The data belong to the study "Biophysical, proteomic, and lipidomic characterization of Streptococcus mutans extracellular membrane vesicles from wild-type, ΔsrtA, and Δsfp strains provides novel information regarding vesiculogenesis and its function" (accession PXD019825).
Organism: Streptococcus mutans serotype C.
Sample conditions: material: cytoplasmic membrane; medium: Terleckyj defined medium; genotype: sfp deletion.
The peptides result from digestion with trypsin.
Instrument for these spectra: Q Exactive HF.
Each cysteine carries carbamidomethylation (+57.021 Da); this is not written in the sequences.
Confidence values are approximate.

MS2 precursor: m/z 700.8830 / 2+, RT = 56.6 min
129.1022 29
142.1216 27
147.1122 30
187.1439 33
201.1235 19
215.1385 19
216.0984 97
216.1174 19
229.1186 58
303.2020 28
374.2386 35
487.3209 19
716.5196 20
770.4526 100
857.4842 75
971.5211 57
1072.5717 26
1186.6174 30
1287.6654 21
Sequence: ITNTNSPWLAGVK
Assignment confidence: 0.99
Modifications: none; Calculated mass: 1399.7460 Da; Matched intensity: 81%; Bond coverage: 10 of 12; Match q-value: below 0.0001; Species: Streptococcus mutans; Stretches of unproven order: P7-W8, G11-V12
Ions assigned: 129.1022 [y1-H2O]; 147.1122 [y1]; 187.1439 [a2]; 215.1385 [b2]; 216.0984 [TN internal]; 303.2020 [y3]; 374.2386 [y4]; 487.3209 [y5]; 770.4526 [y7]; 857.4842 [y8]; 971.5211 [y9]; 1072.5717 [y10]; 1186.6174 [y11]; 1287.6654 [y12]